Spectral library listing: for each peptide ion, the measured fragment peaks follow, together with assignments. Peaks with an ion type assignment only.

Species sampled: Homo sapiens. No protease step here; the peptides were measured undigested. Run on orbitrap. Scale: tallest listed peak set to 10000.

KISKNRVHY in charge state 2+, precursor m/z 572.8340
84.080  1842 <K-NH3 immonium>; 86.097  128 <L/I immonium>; 101.108  270 <a1>; 110.072  231 <H immonium>;
136.076  162 <Y immonium>; 224.176  170 <b2-H2O>; 242.186  271 <b2>; 319.140  455 <y2>;
563.833  338 <p-H2O^2+>; 688.351  635 <y5>; 727.461  101 <b6>; 816.453  454 <y6>;
826.526  381 <b7>; 886.460  200 <y7-NH3>; 903.484  6509 <y7>; 935.592  933 <a8>;
946.559  526 <b8-NH3>; 963.588  1980 <b8>; 1016.563  1884 <y8>; 1144.661  10000 <p>
Confidence: secure

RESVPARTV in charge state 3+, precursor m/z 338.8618
72.082  4360 <V immonium>; 112.087  213 <R-NH3 immonium>; 286.152  1243 <b2>; 325.199  302 <internal PAR>;
345.189  1328 <a3>; 355.173  858 <b3-H2O>; 373.184  4270 <b3>; 375.237  264 <y3>;
426.246  133 <internal PART>; 444.258  3953 <a4>; 446.274  2377 <y4>; 472.252  1141 <b4>;
526.301  169 <y5-NH3>; 543.326  10000 <y5>
Confidence: secure

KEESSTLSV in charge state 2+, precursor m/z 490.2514
72.082  6611 <V immonium>; 74.061  944 <T immonium>; 84.045  708 <E-H2O immonium>; 84.082  4209 <K-NH3 immonium>;
86.097  9126 <L/I immonium>; 102.056  754 <E immonium>; 118.087  6299 <y1>; 171.077  222 <internal ST-H2O>;
173.130  359 <internal LS-CO>; 187.108  1281 <y2-H2O>; 189.088  262 <internal ST>; 201.124  1256 <internal LS>;
205.119  10000 <y2>; 215.140  534 <internal TL>; 217.084  518 <internal ES>; 240.136  459 <b2-H2O>;
300.192  201 <y3-H2O>; 387.191  409 <b3>; 431.714  410 <b8^2+>; 561.255  190 <b5>;
644.290  2444 <b6-H2O>; 662.301  2681 <b6>; 747.389  718 <a7>; 757.373  1226 <b7-H2O>;
775.386  3394 <b7>; 844.400  667 <b8-H2O>; 862.411  940 <b8>
Confidence: secure

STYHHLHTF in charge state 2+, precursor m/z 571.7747
86.097  3667 <L/I immonium>; 110.072  10000 <H immonium>; 120.082  1805 <F immonium>; 136.076  5894 <Y immonium>;
161.093  1146 <a2>; 166.086  2386 <y1>; 189.087  569 <b2>; 239.114  692 <internal HT>;
251.150  873 <internal HL>; 267.134  3467 <y2>; 275.125  750 <internal HH>; 386.183  3508 <y3-H2O>;
387.194  395 <y6-H2O^2+>; 396.201  994 <y6^2+>; 404.193  2573 <y3>; 499.263  844 <y4-H2O>;
598.270  658 <a5>; 626.267  3035 <b5>; 636.330  1320 <y5-H2O>; 654.333  920 <y5>;
739.349  2576 <b6>; 791.390  1036 <y6>; 848.412  5503 <a7>; 876.413  3540 <b7>
Confidence: secure

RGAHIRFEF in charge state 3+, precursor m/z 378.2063
84.045  559 <E-H2O immonium>; 86.097  4841 <L/I immonium>; 102.056  716 <E immonium>; 110.072  4949 <H immonium>;
112.087  311 <R-NH3 immonium>; 120.082  7373 <F immonium>; 166.087  2646 <y1>; 211.617  1478 <b4^2+>;
214.130  308 <b2>; 251.151  150 <internal HI>; 257.173  1859 <a3>; 270.193  296 <internal IR>;
277.119  772 <y2-H2O>; 285.168  3352 <b3>; 372.204  533 <p-H2O^3+>; 394.231  5581 <a4>;
422.226  2986 <b4>; 424.727  168 <y6^2+>; 475.753  445 <b8-NH3^2+>; 535.309  354 <b5>;
546.305  498 <internal IRFE>; 580.287  149 <y4-H2O>; 581.277  258 <y4-NH3>; 598.300  1654 <y4>;
674.393  2057 <b6-NH3>; 691.413  4165 <b6>; 693.373  305 <y5-H2O>; 711.384  3110 <y5>;
810.483  3318 <a7>; 821.447  806 <b7-NH3>; 838.480  950 <b7>; 939.532  10000 <a8>;
967.525  6484 <b8>
Confidence: secure

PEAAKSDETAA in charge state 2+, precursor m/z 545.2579
84.082  3118 <K-NH3 immonium>; 90.056  546 <y1>; 102.056  904 <E immonium>; 145.098  842 <internal TA-CO>;
161.092  5327 <y2>; 173.094  2766 <internal TA>; 199.108  10000 <a2>; 227.103  8516 <b2>;
298.141  2922 <b3>; 350.169  2087 <b7^2+>; 369.178  901 <b4>; 465.217  1875 <b9^2+>;
491.721  1521 <b10-H2O^2+>; 500.734  1208 <b10^2+>; 699.324  889 <b7>; 703.328  1046 <y7-H2O>;
721.330  619 <y7>; 774.359  992 <y8-H2O>; 792.379  949 <y8>; 828.377  808 <b8>;
863.405  4158 <y9>; 911.411  4758 <b9-H2O>; 929.412  1812 <b9>; 992.454  874 <y10>
Confidence: secure